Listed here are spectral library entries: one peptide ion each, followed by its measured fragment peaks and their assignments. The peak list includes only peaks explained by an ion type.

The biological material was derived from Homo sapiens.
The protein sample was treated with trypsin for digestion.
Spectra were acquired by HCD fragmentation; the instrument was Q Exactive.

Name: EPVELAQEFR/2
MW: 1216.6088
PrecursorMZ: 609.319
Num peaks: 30
84.045 18 E-H2O immonium
86.098 100 L/I immonium
101.072 10 Q immonium
102.056 25 a1
120.082 51 F immonium
169.136 8 int. PV-CO
175.121 17 y1
197.131 14 int. PV
199.111 10 a2
201.126 19 int. VE-CO
209.095 26 b2-H2O
215.142 29 int. EL-CO
229.121 48 int. VE
243.138 9 int. EL
308.163 11 b3-H2O
322.191 23 y2
437.207 38 b4-H2O
451.235 16 y3
550.298 9 b5-H2O
561.290 7 y4-H2O
579.296 31 y4
633.313 7 y5-NH3
650.333 88 y5
763.417 60 y6
879.426 16 b8-NH3
892.464 50 y7
973.522 8 y8-H2O
974.504 6 y8-NH3
991.529 24 y8
992.525 30 y8 isotope
ID confidence: 99%